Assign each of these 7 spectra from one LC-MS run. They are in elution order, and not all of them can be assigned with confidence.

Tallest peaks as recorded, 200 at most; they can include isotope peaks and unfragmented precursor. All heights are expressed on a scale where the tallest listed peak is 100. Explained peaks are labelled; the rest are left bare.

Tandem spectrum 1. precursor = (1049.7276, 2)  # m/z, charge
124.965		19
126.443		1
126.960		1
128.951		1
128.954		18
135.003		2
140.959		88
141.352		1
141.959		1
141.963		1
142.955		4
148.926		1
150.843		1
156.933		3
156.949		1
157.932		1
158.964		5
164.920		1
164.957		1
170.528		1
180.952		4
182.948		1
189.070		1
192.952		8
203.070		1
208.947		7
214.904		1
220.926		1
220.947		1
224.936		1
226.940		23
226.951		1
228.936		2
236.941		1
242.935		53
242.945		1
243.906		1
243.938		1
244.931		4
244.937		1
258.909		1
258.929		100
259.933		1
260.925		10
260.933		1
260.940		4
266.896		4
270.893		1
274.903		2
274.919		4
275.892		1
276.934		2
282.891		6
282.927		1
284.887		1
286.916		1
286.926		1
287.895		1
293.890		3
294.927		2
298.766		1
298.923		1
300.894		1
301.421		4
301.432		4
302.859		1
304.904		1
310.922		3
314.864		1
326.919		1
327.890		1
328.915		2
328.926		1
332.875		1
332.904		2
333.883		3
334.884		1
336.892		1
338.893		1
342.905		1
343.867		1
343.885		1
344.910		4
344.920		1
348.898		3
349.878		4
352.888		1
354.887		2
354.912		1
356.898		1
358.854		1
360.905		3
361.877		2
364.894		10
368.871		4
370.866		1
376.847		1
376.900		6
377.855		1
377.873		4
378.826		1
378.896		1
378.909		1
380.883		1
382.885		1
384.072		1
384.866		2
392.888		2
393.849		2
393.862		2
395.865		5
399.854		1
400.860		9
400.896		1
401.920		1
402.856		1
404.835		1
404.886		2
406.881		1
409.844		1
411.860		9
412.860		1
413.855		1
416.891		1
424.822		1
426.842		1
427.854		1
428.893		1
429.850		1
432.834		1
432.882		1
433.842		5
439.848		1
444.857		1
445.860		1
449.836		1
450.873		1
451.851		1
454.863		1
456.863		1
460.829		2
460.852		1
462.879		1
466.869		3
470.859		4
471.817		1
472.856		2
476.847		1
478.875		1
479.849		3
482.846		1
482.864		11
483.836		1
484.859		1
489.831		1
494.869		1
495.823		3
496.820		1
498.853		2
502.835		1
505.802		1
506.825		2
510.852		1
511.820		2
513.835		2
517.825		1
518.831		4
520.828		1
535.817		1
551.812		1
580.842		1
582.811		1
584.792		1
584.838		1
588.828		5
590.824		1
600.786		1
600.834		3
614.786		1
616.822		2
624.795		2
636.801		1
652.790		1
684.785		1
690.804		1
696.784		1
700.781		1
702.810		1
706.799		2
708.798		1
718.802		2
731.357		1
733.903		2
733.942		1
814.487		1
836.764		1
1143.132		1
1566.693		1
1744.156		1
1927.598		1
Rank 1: not identified

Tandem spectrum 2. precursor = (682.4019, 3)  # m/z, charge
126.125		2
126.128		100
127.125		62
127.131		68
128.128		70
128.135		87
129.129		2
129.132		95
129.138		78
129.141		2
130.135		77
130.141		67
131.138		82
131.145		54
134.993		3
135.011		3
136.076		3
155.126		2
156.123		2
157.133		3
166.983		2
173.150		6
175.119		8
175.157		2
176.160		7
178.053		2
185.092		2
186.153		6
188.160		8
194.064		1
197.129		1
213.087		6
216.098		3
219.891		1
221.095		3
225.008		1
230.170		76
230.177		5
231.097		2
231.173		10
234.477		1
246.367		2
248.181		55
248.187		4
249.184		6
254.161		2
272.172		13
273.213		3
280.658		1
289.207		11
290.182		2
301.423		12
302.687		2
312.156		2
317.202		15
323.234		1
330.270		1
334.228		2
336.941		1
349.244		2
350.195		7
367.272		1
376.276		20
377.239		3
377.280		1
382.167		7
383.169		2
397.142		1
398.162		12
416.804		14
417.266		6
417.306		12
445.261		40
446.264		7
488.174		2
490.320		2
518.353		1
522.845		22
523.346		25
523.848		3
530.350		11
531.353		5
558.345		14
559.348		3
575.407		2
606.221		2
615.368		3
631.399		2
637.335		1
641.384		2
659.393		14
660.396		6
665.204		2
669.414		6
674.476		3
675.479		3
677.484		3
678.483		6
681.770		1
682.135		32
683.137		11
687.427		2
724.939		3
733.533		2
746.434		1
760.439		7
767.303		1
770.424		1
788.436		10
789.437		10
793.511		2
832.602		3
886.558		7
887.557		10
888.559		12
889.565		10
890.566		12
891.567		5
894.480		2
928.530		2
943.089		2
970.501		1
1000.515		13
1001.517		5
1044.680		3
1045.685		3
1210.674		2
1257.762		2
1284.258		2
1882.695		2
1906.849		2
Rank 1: no reliable match

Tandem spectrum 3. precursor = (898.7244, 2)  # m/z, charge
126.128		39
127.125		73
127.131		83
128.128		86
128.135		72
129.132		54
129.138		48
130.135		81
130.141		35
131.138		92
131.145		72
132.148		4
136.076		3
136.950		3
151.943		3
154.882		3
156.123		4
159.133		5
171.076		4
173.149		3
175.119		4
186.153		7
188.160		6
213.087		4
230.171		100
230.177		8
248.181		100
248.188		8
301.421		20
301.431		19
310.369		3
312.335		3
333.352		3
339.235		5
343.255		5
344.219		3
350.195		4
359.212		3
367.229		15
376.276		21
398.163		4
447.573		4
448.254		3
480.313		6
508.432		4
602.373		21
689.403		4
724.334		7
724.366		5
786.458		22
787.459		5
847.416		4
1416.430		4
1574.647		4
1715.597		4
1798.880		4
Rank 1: no confident match

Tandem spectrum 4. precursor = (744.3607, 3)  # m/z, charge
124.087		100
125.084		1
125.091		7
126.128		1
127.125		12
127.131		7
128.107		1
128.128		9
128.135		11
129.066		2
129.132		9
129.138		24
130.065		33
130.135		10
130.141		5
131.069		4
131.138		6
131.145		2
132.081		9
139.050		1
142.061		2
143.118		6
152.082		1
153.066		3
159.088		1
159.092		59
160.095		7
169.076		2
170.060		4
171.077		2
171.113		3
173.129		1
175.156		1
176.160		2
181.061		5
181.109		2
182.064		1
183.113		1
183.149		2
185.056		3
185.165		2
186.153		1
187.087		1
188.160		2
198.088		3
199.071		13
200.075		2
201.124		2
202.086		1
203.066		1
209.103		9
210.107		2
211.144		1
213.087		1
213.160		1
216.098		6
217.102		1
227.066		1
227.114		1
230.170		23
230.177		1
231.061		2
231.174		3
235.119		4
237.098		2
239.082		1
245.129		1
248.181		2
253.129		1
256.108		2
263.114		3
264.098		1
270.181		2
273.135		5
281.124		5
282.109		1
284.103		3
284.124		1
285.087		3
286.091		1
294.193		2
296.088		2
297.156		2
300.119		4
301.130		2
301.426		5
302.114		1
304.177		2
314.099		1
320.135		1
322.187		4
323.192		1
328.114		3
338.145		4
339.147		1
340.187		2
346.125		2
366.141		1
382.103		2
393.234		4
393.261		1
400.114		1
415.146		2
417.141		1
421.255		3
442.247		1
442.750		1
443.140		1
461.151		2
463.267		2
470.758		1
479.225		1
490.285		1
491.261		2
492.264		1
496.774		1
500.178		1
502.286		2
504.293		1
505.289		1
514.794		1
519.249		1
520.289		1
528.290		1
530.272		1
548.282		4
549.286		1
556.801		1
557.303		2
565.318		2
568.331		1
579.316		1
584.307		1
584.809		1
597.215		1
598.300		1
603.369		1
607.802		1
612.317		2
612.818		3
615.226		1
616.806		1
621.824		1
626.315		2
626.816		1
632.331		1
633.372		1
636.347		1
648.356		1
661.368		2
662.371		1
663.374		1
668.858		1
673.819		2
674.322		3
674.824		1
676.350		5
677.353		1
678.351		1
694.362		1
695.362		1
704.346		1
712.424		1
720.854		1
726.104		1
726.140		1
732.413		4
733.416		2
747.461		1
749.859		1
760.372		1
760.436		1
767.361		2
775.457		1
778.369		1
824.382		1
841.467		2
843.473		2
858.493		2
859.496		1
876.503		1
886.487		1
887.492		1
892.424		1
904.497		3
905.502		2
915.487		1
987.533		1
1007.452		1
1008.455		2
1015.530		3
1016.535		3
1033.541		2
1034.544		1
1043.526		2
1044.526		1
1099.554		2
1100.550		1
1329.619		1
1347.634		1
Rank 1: not identified

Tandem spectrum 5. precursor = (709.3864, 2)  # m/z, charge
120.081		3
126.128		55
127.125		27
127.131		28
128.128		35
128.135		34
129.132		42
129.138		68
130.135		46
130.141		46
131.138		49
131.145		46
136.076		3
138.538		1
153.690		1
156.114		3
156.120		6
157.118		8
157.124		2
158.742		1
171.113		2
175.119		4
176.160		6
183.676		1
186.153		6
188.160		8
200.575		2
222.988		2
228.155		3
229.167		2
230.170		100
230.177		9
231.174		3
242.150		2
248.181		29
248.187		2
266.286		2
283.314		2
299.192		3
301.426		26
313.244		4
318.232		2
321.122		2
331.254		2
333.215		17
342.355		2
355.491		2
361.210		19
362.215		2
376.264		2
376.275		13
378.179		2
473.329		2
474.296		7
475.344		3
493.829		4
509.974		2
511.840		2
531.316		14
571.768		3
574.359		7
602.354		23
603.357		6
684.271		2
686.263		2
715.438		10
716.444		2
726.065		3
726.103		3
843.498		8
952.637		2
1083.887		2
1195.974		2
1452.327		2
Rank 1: no peptide assigned

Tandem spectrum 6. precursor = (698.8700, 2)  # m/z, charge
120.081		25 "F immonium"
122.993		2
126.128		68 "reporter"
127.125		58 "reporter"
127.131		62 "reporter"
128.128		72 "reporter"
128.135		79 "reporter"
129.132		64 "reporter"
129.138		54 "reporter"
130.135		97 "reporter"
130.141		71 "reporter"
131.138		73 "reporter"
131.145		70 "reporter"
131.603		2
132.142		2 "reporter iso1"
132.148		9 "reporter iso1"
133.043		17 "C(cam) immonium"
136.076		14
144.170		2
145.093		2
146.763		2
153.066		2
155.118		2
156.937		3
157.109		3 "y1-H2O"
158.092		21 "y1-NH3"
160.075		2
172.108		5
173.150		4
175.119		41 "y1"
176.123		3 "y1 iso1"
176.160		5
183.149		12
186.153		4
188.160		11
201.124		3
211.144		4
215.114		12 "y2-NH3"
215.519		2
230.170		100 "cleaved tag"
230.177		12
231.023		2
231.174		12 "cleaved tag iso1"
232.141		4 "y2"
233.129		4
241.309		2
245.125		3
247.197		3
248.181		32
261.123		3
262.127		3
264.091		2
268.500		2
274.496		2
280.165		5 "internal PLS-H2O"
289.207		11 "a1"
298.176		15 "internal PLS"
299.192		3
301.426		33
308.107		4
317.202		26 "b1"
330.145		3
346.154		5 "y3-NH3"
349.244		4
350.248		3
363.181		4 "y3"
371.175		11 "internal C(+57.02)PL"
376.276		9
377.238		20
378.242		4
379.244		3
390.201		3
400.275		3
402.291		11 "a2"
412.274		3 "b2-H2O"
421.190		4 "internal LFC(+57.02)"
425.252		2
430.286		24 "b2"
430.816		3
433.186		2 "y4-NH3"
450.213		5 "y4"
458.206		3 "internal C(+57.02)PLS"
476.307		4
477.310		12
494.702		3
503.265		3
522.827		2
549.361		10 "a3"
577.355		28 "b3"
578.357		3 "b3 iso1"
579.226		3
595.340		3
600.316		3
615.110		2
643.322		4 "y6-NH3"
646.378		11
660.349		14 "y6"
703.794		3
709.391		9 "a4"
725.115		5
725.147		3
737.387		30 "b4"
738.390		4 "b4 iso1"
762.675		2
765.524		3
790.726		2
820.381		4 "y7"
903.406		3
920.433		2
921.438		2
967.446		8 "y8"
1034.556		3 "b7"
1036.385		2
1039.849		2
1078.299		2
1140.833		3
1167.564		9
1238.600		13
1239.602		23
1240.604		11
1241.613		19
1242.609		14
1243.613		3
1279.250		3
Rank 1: (+229.16)-SLFC(+57.02)PLSMGR
Certainty: almost certain
Could also be: n/a
Formula: C58[13C]4H102N15[15N]O16S2
Share of listed intensity explained: 75%
Residues the ladder does not order: P5-L6

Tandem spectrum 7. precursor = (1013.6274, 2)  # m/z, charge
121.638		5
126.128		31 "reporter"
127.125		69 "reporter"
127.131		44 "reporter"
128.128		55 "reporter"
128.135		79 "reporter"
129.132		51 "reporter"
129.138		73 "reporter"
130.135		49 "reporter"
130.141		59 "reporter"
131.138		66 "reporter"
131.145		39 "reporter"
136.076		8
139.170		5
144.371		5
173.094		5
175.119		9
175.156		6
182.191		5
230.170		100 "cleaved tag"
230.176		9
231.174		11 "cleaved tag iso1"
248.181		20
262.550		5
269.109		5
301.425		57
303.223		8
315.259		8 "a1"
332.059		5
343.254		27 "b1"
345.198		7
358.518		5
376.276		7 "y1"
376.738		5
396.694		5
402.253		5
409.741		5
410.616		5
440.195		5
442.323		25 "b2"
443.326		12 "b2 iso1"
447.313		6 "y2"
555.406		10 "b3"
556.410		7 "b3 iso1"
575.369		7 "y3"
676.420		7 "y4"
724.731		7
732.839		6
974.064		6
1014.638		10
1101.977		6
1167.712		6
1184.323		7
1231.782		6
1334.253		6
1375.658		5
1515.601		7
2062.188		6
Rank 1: (+229.16)-IVLQGNQLAALTQAK(+229.16)
Certainty: highly likely
Could also be: n/a
Formula: C85[13C]8H162N22[15N]2O25
Share of listed intensity explained: 75%
Residues the ladder does not order: Q4-L11

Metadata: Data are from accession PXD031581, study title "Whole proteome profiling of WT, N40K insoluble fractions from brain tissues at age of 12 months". The sample originates from Mus musculus. Experimental condition: run type: fraction series; material: hippocampus; time: 12 months of age; extract: RIPA-insoluble fraction (8 M urea, 2% SDS); tmt mix: wild type and N40K transgenic; fraction: 36. The protease here was trypsin. The instrument in this experiment was Q Exactive HF; ions were fragmented by HCD.